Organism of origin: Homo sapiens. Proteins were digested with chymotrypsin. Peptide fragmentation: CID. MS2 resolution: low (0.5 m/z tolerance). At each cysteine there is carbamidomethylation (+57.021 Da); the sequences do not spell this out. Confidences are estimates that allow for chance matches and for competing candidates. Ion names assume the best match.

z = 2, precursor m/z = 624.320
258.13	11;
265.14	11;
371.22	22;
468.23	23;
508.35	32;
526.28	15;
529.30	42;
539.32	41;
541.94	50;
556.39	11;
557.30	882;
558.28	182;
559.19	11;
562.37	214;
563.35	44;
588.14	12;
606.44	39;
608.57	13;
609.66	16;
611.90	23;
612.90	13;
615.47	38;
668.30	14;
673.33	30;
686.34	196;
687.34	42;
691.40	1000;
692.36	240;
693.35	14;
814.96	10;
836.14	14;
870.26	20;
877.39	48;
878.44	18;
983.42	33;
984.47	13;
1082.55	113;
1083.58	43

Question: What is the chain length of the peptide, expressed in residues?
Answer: Number of residues: 11.

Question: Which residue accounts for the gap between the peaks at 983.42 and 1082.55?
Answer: The observed gap, 99.13, agrees with the residue mass of valine (V), 99.07.

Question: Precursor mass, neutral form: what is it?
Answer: The neutral mass is 1246.625 Da, from (m/z − 1.00728) × 2.

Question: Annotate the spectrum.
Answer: 265.14 y2 +VF, 562.37 y5 +PSL, 691.40 y6 +E, 877.39 y7 +W, 258.13 b3 +GEA, 371.22 b4 +L, 557.30 b5 +W, 686.34 b6 +E, 983.42 b9 +PSL, 1082.55 b10 +V, 673.33 y6-H2O, 539.32 b5-H2O, 668.30 b6-H2O, 529.30 a5, 615.47 prec-H2O++, 558.28 b5 M+1, 563.35 y5 M+1, 687.34 b6 M+1, 692.36 y6 M+1, 878.44 y7 M+1, 984.47 b9 M+1, 1083.58 b10 M+1

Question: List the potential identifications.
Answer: GEALWEPSLVF, near certain

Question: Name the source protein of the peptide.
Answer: Napsin-A (NAPSA, O96009), residues 168 to 178.